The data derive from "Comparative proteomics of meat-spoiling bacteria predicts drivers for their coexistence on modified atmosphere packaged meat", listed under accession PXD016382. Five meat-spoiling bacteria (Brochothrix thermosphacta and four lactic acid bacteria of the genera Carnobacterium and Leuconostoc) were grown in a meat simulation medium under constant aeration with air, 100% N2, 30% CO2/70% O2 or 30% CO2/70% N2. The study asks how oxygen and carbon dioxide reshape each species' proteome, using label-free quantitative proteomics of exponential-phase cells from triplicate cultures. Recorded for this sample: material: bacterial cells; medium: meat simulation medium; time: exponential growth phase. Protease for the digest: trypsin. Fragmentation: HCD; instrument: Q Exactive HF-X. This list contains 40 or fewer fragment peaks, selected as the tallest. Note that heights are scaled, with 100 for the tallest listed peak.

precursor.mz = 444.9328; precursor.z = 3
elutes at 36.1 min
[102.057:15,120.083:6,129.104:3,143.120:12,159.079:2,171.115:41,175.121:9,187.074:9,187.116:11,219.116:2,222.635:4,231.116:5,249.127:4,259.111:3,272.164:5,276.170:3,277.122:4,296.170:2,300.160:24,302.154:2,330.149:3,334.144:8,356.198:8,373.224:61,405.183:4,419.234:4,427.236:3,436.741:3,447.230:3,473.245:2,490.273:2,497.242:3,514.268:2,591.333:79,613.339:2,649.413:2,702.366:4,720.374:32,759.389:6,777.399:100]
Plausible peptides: {"KAAENVANFLKK": "90%"}
Mods: none | Theoretical neutral mass: 1331.7561 Da | Matched intensity: 3% | Bond coverage: 4 of 11 | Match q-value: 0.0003 | Organism: Brochothrix thermosphacta | Precursor neutral mass: 1331.777 Da
Labelled peaks:
120.083,F immonium
473.245,b9^2
497.242,b5-NH3
514.268,b5
613.339,b6
649.413,y5